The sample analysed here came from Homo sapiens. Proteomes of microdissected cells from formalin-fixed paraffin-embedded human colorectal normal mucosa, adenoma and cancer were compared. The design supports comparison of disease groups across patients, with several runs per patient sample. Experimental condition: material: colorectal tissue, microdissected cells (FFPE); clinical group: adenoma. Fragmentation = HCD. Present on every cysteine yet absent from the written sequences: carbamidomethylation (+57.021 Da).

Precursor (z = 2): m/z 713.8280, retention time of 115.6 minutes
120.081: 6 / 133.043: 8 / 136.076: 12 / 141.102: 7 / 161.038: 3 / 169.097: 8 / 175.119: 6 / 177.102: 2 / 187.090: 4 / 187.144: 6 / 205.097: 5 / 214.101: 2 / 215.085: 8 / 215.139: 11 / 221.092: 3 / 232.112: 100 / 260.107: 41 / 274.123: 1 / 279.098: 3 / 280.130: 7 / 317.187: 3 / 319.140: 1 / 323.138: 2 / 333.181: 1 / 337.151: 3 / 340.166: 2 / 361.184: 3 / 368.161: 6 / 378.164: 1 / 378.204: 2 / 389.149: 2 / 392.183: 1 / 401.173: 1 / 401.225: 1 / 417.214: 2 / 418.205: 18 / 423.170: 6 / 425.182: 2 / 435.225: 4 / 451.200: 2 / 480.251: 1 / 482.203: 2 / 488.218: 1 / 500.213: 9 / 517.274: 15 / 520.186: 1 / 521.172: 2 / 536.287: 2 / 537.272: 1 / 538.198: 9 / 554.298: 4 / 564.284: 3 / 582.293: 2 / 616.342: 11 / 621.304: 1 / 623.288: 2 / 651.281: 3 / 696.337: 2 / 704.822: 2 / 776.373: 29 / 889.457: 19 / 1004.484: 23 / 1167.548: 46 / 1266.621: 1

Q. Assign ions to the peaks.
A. 175.119 (y1); 361.184 (y3); 418.205 (y4); 517.274 (y5); 616.342 (y6); 776.373 (y7); 889.457 (y8); 1004.484 (y9); 1167.548 (y10); 1266.621 (y11); 260.107 (b2); 423.170 (b3); 538.198 (b4); 651.281 (b5); 520.186 (b4-H2O); 133.043 (a1); 232.112 (a2); 623.288 (a5); 704.822 (precursor-H2O++); 274.123 (int LC); 279.098 (int YD); 378.164 (int VYD); 389.149 (int DLC); 392.183 (int YDL); 488.218 (int DLCV); 136.076 (immonium Y)

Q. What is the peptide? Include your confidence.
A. CVYDLCVVGGER, firm

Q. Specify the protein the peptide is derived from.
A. IgGFc-binding protein (FCGBP, Q9Y6R7), residues 700 to 711.

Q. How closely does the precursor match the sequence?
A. The theoretical m/z is 713.8263, which gives an error of +2.4 ppm.

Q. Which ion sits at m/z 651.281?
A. The peak at m/z 651.281 belongs to b5, i.e. the first 5 residues (CVYDL), charge 1+.